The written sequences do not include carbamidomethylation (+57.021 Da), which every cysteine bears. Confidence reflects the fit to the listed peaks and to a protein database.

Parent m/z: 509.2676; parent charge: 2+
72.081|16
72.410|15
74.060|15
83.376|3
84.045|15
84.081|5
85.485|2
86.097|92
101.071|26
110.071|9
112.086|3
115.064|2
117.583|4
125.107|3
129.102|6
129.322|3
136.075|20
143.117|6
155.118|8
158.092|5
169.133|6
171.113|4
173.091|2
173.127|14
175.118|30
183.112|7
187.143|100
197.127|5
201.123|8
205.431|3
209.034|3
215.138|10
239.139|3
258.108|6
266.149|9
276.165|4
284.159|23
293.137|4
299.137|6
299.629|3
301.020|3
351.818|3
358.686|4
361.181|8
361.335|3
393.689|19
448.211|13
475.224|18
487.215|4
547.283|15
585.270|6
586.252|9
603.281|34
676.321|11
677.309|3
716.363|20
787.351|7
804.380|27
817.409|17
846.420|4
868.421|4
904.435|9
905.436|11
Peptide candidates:
1. LSTIQNADR | very strong
PTMs: none
Calculated monoisotopic mass: 1016.5251 Da
Mass error: -4.3 ppm
Cleavages seen: 7 of 8
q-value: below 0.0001
Protein's organism: Nitrospira moscoviensis
Precursor neutral mass: 1016.521 Da
Order not fixed by the main ion series: A7-D8
Annotation:
* 86.10 = imm(L/I)
* 603.28 = y5
* 175.12 = y1
* 101.07 = imm(Q)
* 284.16 = b3-H2O
* 716.36 = y6
* 475.22 = y4
* 817.41 = y7
* 84.05 = imm(Q-NH3)
* 74.06 = imm(T)
* 173.13 = a2
* 586.25 = y5-NH3
* 904.44 = y8
* 201.12 = b2
* 361.18 = y3
* 183.11 = b2-H2O
* 585.27 = y5-H2O
* 158.09 = y1-NH3
* 293.14 = y5-H2O++
* 358.69 = y6++
* 112.09 = imm(R-NH3)
Another precursor seems to contribute: TIQEVSGER [z=2] - b2 215.14, y4 448.21, y5 547.28, y6 676.32, y7 804.38

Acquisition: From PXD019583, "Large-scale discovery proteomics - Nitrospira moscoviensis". The material is from Nitrospira moscoviensis. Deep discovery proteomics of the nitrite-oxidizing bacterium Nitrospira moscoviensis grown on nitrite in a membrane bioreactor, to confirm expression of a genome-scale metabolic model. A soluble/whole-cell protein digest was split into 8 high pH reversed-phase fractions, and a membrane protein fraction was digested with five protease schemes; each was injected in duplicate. Experimental condition: run type: fraction series; strain: M-1; genome: NZ_CP011801.1; material: cells; medium: NOB mineral salts medium with nitrite; setting: membrane bioreactor, steady state; extract: soluble protein fraction, high pH reversed-phase fractionated; fraction: high pH fraction 8. Digested with trypsin. Tandem mass spectra were obtained on Q Exactive.